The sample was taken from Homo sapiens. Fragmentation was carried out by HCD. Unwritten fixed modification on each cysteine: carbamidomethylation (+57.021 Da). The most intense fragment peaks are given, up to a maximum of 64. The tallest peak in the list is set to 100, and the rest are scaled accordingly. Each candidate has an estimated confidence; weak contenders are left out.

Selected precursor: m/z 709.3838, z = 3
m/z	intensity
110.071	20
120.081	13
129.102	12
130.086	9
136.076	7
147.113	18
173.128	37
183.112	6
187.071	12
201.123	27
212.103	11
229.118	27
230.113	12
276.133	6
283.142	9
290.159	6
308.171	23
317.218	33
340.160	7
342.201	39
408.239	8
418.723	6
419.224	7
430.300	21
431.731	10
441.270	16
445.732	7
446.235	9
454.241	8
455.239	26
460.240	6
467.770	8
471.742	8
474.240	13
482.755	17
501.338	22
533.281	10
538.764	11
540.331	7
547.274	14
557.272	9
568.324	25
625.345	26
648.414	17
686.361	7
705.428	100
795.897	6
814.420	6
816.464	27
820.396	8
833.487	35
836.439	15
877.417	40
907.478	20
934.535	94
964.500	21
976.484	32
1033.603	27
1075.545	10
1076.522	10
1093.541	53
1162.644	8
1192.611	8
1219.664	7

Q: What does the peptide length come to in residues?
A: 21 residues.

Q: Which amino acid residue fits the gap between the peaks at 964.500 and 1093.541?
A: The observed gap, 129.041, agrees with the residue mass of glutamate (E), 129.043.

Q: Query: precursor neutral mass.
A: Taking the proton mass 1.00728 off the m/z and then multiplying by 3 gives 2125.130 Da.

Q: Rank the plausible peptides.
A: GLHFLGPNAGEVTQGFALGIK
Est. probability: 99%

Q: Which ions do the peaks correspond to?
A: 110.07 (imm. H); 120.08 (imm. F); 129.10 (y1-H2O); 130.09 (y1-NH3); 147.11 (y1); 173.13 (internal-VT-CO); 183.11 (internal-VT-H2O); 187.07 (internal-GE); 201.12 (internal-VT); 212.10 (internal-PN); 229.12 (internal-EV); 230.11 (internal-TQ); 276.13 (internal-GFA); 283.14 (internal-PNA); 290.16 (b3-H2O); 308.17 (b3); 317.22 (y3); 340.16 (internal-GPNA); 418.72 (b8++); 419.22 (b8++ M+1); 430.30 (y4); 445.73 (b9-NH3++); 454.24 (b9++); 455.24 (b4); 467.77 (y9++); 474.24 (b10-NH3++); 482.76 (b10++); 501.34 (y5); 538.76 (b11-NH3++); 540.33 (a5); 547.27 (b11++); 568.32 (b5); 625.35 (b6); 705.43 (y7); 816.46 (y8-NH3); 833.49 (y8); 836.44 (b8); 907.48 (b9); 934.54 (y9); 964.50 (b10); 1033.60 (y10); 1076.52 (b11-NH3); 1093.54 (b11); 1162.64 (y11); 1192.61 (b12); 1219.66 (y12)

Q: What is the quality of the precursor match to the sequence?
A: The calculated m/z equals 709.3846; accordingly, the error equals -1.2 ppm.

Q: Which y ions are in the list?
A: y1, y3, y4, y5, y7, y8, y9, y10, y11 and y12.